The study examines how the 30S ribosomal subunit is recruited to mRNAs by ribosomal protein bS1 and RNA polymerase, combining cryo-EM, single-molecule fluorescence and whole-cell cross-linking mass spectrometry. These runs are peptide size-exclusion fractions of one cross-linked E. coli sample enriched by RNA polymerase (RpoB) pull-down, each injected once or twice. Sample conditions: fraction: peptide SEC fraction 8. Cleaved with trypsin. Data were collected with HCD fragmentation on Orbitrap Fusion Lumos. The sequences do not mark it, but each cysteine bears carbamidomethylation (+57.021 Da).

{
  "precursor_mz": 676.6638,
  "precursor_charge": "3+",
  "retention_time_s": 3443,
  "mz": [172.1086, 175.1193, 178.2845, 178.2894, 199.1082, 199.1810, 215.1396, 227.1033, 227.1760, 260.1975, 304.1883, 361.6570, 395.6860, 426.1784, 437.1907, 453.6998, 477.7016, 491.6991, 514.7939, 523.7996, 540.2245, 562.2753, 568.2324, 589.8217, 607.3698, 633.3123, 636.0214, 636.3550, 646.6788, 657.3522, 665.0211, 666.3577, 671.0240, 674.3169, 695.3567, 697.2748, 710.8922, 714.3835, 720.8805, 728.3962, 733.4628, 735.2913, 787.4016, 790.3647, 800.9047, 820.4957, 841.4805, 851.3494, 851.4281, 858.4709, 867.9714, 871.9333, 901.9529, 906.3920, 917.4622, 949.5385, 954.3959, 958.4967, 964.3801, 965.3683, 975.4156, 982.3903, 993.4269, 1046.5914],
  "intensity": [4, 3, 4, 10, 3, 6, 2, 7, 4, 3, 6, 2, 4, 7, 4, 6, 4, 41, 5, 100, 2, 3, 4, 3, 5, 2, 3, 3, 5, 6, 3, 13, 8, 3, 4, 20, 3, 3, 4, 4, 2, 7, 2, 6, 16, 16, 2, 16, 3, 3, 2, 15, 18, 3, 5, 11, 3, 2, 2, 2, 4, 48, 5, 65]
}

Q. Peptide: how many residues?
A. Length: 18 residues.

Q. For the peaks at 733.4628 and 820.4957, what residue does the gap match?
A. The gap comes to 87.0329. The residue that fits is serine (S), residue mass 87.0320.

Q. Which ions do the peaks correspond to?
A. 260.20 -> y2; 733.46 -> y6; 820.50 -> y7; 949.54 -> y8; 1046.59 -> y9; 523.80 -> y9²⁺; 666.36 -> y12²⁺; 437.19 -> b4; 568.23 -> b5; 697.27 -> b6; 851.35 -> b8; 426.18 -> b8²⁺; 982.39 -> b9; 491.70 -> b9²⁺; 540.22 -> b10²⁺; 514.79 -> y9-H2O²⁺; 657.35 -> y12-H2O²⁺; 787.40 -> y14-H2O²⁺; 851.43 -> y15-H2O²⁺; 964.38 -> b9-H2O; 965.37 -> b9-NH3; 954.40 -> a9; 199.11 -> internal-EP-CO; 199.18 -> internal-LL-CO; 227.10 -> internal-EP; 227.18 -> internal-LL; 674.32 -> internal-PESFNV

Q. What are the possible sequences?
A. GNHQMEPGMPESFNVLLK (confident, 99%)

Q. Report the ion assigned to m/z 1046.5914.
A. The ion y9 accounts for m/z 1046.5914: the last 9 residues (PESFNVLLK), charge 1+.

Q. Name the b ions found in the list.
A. b4, b5, b6, b8, b9 and b10.

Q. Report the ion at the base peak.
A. The signal at m/z 523.7996 is annotated y9²⁺: the last 9 residues (PESFNVLLK), charge 2+.